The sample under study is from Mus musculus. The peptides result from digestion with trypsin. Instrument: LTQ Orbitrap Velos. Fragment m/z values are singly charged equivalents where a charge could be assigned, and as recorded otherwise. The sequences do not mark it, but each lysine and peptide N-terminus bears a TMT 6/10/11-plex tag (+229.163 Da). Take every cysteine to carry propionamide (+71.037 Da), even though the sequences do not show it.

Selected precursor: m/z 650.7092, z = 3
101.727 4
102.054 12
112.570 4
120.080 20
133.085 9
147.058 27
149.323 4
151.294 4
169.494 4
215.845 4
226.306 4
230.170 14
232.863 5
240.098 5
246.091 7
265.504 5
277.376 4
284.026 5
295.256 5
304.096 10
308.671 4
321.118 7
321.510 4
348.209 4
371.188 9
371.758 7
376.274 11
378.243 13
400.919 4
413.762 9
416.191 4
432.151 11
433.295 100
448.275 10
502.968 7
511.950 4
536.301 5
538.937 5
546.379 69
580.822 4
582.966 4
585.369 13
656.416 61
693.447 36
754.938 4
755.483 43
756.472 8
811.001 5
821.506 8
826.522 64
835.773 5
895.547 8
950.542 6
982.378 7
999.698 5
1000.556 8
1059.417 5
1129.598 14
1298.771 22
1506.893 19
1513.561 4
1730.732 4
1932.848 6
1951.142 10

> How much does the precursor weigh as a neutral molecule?
Taking the proton mass 1.00728 off the m/z and then multiplying by 3 gives 1949.106 Da.

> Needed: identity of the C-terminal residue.
Residue: lysine (K).

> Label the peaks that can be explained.
376.274,y1+
433.295,y2+
546.379,y3+
693.447,y4+
821.506,y5+
950.542,y6+
656.416,b4+
755.483,b5+
826.522,b6+
1000.556,b7+
1129.598,b8+
246.091,internal-AC
304.096,internal-CE
416.191,internal-AVAC
432.151,internal-CEQ
102.054,imm(E)
120.080,imm(F)
230.170,whole tag

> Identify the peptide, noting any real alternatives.
ELLAVACEQFLGK (prob. 99%)

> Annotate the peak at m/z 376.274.
That peak, m/z 376.274, is y1+: the last residue (K), charge 1+.